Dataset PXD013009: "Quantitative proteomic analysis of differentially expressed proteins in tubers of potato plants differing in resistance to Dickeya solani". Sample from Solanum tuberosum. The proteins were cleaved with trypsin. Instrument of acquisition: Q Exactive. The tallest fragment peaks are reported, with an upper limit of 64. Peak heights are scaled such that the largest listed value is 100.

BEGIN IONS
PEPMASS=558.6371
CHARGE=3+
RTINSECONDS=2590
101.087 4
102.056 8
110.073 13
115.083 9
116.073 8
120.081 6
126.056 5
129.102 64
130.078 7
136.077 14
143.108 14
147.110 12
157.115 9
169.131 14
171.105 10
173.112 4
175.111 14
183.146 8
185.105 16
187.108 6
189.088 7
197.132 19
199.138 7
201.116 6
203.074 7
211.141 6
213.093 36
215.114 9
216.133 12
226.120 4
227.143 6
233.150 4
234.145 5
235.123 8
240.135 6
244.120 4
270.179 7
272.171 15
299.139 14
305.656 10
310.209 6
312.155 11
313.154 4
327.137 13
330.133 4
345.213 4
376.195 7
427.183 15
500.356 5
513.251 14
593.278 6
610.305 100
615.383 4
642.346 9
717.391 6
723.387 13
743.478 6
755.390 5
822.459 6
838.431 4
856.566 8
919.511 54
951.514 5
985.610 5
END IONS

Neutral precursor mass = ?
Mass (neutral) 1672.889 Da, computed as (m/z − 1.00728) × 3.

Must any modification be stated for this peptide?
No.

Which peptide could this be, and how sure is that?
IPDVDSKPVIPHNSR
P(correct): 99%

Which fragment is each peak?
  110.073 Imm-H
  183.146 a(2)
  211.141 b(2)
  305.656 y(5)(2+)
  312.155 int(PDV)
  376.195 y(3)
  427.183 int(PDVD)
  513.251 y(4)
  593.278 y(5)-NH3
  610.305 y(5)
  723.387 y(6)
  755.390 b(7)
  822.459 y(7)
  919.511 y(8)
  951.514 b(9)

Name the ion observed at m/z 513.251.
That's y(4) at m/z 513.251, in other words the last 4 residues (HNSR), charge 1+.